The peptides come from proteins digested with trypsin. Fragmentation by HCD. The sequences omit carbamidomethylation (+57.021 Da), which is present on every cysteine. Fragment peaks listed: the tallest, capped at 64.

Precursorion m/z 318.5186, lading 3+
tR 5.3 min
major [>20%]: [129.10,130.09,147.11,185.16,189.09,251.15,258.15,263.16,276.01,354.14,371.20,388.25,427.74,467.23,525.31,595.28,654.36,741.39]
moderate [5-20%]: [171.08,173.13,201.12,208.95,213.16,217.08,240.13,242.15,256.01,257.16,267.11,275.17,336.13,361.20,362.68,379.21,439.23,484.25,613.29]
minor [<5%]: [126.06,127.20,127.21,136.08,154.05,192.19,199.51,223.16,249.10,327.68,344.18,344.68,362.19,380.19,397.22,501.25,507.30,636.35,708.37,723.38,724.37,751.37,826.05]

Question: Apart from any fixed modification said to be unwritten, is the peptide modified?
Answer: The answer is no.

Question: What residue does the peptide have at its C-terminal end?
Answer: The residue is lysine (K).

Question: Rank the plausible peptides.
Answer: VISEHLQK - 99%

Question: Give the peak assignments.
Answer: 129.10 (y1-H2O), 130.09 (y1-NH3), 147.11 (y1), 173.13 (IS-CO internal), 185.16 (a2), 189.09 (SE-CO internal), 201.12 (IS internal), 213.16 (b2), 217.08 (SE internal), 223.16 (HL-CO internal), 242.15 (LQ internal), 249.10 (EH-H2O internal), 251.15 (HL internal), 257.16 (y2-H2O), 258.15 (y2-NH3), 263.16 (y4²⁺), 267.11 (EH internal), 275.17 (y2), 327.68 (y5²⁺), 336.13 (SEH-H2O internal), 354.14 (SEH internal), 362.68 (y6-NH3²⁺), 371.20 (y6²⁺), 379.21 (HLQ internal), 380.19 (EHL internal), 388.25 (y3), 427.74 (y7²⁺), 467.23 (ISEH internal), 507.30 (y4-H2O), 525.31 (y4), 636.35 (y5-H2O), 654.36 (y5), 723.38 (y6-H2O), 741.39 (y6)

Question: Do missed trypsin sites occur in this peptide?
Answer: None.

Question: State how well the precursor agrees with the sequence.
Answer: The deviation from the calculated m/z of 318.5187 is -0.2 ppm.

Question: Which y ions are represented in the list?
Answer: y1, y2, y3, y4, y5, y6 and y7.

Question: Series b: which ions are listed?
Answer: b2.